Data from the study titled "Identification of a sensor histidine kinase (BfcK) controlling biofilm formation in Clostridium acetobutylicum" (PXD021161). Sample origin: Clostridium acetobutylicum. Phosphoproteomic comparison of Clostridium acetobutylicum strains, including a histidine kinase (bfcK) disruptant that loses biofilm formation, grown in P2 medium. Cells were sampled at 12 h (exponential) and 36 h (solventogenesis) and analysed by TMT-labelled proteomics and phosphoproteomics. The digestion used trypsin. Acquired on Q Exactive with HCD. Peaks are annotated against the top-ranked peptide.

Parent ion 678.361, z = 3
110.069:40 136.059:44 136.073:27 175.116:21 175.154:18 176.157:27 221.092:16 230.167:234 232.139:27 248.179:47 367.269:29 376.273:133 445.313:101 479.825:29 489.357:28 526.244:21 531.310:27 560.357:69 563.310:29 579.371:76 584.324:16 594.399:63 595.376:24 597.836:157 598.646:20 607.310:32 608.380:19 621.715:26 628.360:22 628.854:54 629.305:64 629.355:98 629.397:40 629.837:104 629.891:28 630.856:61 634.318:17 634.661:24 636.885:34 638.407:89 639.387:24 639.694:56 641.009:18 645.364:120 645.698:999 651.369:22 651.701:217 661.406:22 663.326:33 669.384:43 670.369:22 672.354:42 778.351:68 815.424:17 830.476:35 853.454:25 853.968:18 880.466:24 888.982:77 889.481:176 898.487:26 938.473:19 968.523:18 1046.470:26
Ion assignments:
645.70,parent-H3PO4+++
230.17,intact tag
376.27,y1+
445.31,y4++
579.37,y7-H3PO4++
778.35,b5+
672.35,parent-H2O+++
636.89,y8-H3PO4++
663.33,b4+
479.83,y5-H3PO4++
367.27,y2++
1046.47,b8-H3PO4+
628.36,y7++
584.32,y6-NH3++
Putative peptide: [+229.1629]-GNFDDAQS[+79.9663]GVK[+229.1629]K[+229.1629] (almost certain)
Elemental formula: C77[13C]12H145N19[15N]3O29P
Calculated mass: 2032.0599 Da
Explained intensity: 44%
From protein: Threonine synthase (thrC, Q97KC0)
Residues: 195-206
Taxon: Clostridium acetobutylicum
Observed mass: 2032.061 Da
Stretches of unproven order: G1-D4, A6-S8, G9-V10